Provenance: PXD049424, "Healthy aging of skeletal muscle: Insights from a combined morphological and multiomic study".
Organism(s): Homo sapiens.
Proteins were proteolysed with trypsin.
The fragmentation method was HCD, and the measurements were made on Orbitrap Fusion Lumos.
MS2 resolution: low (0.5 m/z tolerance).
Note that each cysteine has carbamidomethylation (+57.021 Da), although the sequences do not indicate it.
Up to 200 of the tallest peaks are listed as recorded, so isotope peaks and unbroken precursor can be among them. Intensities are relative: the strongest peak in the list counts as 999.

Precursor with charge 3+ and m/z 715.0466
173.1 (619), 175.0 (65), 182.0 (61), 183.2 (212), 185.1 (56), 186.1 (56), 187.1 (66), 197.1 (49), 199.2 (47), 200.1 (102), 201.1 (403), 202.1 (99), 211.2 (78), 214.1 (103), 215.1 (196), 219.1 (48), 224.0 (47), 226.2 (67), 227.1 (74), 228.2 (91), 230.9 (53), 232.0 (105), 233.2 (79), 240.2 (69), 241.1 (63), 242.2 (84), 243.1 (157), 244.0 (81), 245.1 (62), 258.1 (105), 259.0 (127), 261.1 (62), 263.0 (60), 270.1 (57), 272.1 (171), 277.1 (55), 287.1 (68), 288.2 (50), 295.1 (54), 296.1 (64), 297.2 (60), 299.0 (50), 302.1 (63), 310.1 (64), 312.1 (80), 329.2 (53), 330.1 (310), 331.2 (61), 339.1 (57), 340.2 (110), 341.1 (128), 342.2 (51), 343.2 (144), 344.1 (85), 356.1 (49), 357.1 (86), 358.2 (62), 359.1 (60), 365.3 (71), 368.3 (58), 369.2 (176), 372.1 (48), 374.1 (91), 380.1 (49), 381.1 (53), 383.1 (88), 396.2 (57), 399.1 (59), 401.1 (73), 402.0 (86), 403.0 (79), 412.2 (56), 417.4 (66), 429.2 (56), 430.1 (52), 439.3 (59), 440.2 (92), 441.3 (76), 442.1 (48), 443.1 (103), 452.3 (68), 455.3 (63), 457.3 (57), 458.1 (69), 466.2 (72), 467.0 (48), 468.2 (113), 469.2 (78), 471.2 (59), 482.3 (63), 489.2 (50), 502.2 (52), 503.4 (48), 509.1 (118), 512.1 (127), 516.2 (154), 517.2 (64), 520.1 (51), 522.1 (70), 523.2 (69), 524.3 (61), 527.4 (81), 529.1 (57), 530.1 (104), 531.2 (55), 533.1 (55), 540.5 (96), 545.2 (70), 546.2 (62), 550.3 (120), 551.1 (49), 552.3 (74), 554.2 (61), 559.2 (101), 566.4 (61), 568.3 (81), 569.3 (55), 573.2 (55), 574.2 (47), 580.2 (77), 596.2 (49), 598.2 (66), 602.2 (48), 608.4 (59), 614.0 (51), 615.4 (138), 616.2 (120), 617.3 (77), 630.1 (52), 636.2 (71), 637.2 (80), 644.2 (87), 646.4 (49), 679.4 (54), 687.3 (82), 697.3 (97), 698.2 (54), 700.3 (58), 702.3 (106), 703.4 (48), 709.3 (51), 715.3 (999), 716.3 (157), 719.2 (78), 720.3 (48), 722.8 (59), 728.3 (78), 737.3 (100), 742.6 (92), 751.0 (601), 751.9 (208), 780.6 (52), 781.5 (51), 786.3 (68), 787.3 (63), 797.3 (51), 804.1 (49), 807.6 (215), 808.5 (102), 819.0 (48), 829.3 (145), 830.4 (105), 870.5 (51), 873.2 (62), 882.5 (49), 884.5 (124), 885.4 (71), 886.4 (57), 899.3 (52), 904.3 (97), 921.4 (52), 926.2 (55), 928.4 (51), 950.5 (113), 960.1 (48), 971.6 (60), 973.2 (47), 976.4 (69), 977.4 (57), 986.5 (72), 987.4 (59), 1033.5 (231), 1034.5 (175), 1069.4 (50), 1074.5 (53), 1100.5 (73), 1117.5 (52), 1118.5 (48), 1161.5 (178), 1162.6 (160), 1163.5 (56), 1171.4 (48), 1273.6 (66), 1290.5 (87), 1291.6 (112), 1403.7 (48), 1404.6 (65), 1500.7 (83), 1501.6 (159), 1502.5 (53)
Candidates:
- SLAEELPLEQGFTIVFHGR (confidence 0.99)
Chemical formula: C98H151N25O29 | Calculated monoisotopic mass: 2142.1110 Da | Error: +3.3 ppm | Explained intensity: 23% | Bonds covered: 13 of 18 | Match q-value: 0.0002 | Stretches of unproven order: S1-L2, L8-E9, G11-T13, I14-V15
Peak annotations: a2 173.1, y1 175.0, b2-H2O 183.2, b2 201.1, y2-H2O 214.1, y2-NH3 215.1, y2 232.0, b3 272.1, y3 369.2, b4-H2O 383.1, b4 401.1, y4 516.2, b5 530.1, y6 728.3, y13 2+ 751.0, y14 2+ 807.6, y9 1033.5, y9 13C 1034.5, y10 1161.5, y10 13C 1162.6, y12 1403.7, y13 1500.7